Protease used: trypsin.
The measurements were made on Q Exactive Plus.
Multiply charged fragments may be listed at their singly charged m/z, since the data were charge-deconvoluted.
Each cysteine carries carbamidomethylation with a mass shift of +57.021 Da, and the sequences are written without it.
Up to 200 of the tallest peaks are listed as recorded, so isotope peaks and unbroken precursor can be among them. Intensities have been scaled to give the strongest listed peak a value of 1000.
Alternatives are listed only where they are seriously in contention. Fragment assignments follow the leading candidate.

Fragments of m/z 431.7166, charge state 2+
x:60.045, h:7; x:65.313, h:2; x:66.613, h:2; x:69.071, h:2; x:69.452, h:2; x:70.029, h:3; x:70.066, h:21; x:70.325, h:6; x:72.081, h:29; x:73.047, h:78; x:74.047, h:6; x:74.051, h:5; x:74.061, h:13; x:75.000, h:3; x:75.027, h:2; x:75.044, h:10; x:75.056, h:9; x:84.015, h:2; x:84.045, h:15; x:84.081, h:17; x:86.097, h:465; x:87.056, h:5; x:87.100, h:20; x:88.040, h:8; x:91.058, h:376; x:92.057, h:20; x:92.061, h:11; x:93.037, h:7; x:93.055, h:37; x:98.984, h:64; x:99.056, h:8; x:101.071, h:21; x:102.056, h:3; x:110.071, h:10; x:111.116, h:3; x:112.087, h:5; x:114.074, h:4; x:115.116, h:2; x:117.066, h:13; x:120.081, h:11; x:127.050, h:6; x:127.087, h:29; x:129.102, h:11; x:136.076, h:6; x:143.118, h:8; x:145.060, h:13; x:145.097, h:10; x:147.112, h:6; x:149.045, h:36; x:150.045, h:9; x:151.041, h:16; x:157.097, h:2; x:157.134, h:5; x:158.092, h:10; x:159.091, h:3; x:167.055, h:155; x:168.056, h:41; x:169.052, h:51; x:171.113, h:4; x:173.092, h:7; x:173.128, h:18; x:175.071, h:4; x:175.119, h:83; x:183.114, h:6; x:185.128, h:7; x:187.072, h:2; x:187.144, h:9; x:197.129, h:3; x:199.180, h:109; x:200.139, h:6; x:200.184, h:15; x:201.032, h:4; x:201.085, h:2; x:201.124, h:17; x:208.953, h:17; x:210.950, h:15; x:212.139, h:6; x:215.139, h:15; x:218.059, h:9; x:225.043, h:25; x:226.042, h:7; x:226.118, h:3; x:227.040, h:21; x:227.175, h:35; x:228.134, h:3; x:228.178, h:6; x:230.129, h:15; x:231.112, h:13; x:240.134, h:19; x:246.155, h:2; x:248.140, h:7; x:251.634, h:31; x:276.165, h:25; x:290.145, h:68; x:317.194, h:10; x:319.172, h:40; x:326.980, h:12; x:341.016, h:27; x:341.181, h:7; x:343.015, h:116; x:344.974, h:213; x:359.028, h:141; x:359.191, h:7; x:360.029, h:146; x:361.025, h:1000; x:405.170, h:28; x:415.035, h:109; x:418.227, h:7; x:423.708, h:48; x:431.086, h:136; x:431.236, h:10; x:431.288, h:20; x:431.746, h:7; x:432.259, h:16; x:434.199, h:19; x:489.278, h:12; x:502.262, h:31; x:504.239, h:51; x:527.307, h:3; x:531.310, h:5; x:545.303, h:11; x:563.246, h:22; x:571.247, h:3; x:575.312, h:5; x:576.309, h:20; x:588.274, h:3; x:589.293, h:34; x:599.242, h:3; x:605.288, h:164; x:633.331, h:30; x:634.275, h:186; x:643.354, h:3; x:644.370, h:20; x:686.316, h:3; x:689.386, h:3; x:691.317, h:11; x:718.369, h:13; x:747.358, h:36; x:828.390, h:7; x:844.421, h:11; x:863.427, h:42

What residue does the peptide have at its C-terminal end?
R, arginine.

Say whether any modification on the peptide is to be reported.
No, none.

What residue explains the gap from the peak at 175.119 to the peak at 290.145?
The distance between the peaks is 115.026, which fits the residue mass of aspartate (D), 115.027.

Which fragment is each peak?
175.119	y1
290.145	y2
405.170	y3
504.239	y4
605.288	y5
718.369	y6
145.060	b2
359.191	b4
158.092	y1-NH3
127.050	b2-H2O
240.134	b3-H2O
341.181	b4-H2O
117.066	a2
60.045	immonium S
72.081	immonium V
74.061	immonium T
86.097	immonium L/I
88.040	immonium D
112.087	immonium R-NH3
87.100	immonium L/I M+1

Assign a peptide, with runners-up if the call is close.
GSITVDDR 99%

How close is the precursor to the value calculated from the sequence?
The computed m/z is 431.7169; the error is therefore -0.7 ppm.

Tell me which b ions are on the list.
b2 and b4.

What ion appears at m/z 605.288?
Assignment for m/z 605.288: y5, i.e. the last 5 residues (TVDDR), charge 1+.